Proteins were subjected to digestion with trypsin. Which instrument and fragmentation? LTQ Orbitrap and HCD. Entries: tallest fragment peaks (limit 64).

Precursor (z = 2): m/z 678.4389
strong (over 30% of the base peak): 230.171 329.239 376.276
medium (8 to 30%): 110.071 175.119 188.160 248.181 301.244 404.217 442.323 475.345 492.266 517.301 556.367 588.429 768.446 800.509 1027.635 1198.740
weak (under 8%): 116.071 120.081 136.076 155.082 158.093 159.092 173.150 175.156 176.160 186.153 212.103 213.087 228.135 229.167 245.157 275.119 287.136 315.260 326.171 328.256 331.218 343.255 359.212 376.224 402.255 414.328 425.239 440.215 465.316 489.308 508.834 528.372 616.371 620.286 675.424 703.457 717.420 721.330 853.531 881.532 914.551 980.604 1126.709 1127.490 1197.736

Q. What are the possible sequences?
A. (+229.16)-VLNPDLVK(+229.16), 0.99

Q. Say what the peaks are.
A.
- 376.276: y1+
- 475.345: y2+
- 588.429: y3+
- 703.457: y4+
- 800.509: y5+
- 914.551: y6+
- 1027.635: y7+
- 329.239: b1+
- 442.323: b2+
- 556.367: b3+
- 768.446: b5+
- 881.532: b6+
- 980.604: b7+
- 301.244: a1+
- 414.328: a2+
- 528.372: a3+
- 853.531: a6+
- 212.103: int(NP)
- 213.087: int(PD)
- 228.135: int(LN)
- 326.171: int(PDL)
- 425.239: int(PDLV)
- 440.215: int(LNPD)
- 230.171: intact tag

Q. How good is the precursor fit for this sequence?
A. From the calculated m/z, 678.4368, an error of +3.1 ppm follows.

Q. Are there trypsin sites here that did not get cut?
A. No, none.